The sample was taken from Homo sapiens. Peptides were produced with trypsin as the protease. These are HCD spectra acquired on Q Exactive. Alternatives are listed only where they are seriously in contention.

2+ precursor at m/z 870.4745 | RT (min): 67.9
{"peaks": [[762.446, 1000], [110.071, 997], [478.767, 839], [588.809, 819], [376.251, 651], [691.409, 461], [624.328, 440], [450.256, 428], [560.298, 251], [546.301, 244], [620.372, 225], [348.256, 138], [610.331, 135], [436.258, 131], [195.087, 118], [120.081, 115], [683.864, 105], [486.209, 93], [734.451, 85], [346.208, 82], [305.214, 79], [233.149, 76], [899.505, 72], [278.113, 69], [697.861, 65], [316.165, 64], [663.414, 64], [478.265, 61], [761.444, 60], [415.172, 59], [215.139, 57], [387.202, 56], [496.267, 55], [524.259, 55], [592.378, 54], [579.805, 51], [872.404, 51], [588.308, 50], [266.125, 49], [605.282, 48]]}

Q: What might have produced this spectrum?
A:
1. [TMTpro]-APFAAHGYGAFLTL, 99%

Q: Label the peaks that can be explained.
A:
110.07	H immonium
120.08	F immonium
195.09	internal HG
215.14	y2-H2O
233.15	y2
266.13	internal AHG
278.11	internal GYG
305.21	whole tag
316.17	internal PFA
348.26	a1
376.25	b1
387.20	internal PFAA
415.17	internal HGYG
478.77	b7++
524.26	internal PFAAH
560.30	b8++
579.81	b9-H2O++
588.81	b9++
592.38	a3
620.37	b3
624.33	b10++
663.41	a4
691.41	b4
697.86	b11++
734.45	a5
762.45	b5
899.51	b6

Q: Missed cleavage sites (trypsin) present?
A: None were missed.